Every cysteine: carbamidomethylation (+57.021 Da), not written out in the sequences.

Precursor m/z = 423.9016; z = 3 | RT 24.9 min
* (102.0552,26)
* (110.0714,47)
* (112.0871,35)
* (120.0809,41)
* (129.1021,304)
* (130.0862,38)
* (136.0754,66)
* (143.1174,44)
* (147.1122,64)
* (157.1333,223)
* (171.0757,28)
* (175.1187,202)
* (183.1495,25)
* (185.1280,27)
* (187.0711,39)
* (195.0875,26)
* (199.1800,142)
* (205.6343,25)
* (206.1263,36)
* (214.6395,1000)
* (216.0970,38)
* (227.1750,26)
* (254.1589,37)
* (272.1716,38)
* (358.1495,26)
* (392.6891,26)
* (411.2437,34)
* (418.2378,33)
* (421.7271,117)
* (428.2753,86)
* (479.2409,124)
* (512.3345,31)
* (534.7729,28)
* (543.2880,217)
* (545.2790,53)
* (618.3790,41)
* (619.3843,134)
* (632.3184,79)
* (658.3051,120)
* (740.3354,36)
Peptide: AIKDAVEDPRR
Confidence: 0.99
Other possibilities: n/a
Modified residues: none; Molecular formula: C53H92N18O18; Mass error: -0.6 ppm; Share of listed intensity explained: 59%; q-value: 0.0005; Measured neutral mass: 1268.683 Da; Residues the ladder does not order: A1-I2, A5-D8, P9-R10
Peak identities:
102.0552: imm. E
112.0871: imm. R-NH3
157.1333: a2+
175.1187: y1+
185.1280: b2+
187.0711: internal-DA
206.1263: y3-NH3++
214.6395: y3++
254.1589: internal-PR
411.2437: y3-NH3+
421.7271: y7++
428.2753: y3+
479.2409: y8++
534.7729: y9-NH3++
543.2880: y9++

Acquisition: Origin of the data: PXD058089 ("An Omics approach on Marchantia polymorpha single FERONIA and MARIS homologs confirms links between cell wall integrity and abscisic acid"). Source organism: Marchantia polymorpha. Conditions of this sample: run type: fraction series; material: thallus with rhizoids; pooled conditions: Tak-1, Tak-2, Mpfer-1, Mpmri-1; extract: strong cation exchange fractionation; fraction: SCX fraction 8. Proteolysis: trypsin. These are HCD spectra acquired on Q Exactive Plus.